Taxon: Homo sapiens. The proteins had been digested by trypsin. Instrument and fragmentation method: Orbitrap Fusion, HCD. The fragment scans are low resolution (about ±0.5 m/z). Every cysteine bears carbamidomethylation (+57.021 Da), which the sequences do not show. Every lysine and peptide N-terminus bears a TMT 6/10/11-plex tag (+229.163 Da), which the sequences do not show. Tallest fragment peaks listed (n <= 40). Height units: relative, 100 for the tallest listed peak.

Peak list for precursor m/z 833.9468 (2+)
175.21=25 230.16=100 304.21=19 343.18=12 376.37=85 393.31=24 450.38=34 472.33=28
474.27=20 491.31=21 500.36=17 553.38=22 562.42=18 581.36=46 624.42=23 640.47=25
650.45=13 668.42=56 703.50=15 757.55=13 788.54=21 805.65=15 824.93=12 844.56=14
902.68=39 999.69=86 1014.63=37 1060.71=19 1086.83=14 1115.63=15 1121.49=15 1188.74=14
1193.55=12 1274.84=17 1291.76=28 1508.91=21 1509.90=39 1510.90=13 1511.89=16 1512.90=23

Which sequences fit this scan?
YGMSPPGSVADK
Posterior probability: 0.99

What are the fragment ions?
y8+ 999.69 | y1+ 376.37 | b4+ 668.42 | b3+ 581.36 | y7+ 902.68 | b2+ 450.38 | b11+ 1291.76 | a4+ 640.47 | b1+ 393.31 | a3+ 553.38 | y2+ 491.31 | y6-NH3+ 788.54 | y3+ 562.42 | y11+ 1274.84 | y8++ 500.36 | y6+ 805.65 | y9+ 1086.83 | b6-H2O+ 844.56 | b4-H2O+ 650.45 | p-H2O++ 824.93

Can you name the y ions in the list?
y1, y2, y3, y6, y7, y8, y9 and y11.

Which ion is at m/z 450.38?
For m/z 450.38, the assignment is b2+: the first 2 residues (YG), charge 1+.

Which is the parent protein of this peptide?
Large ribosomal subunit protein uL24m (MRPL24, Q96A35), residues 21 to 32.

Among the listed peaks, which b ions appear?
b1, b2, b3, b4 and b11.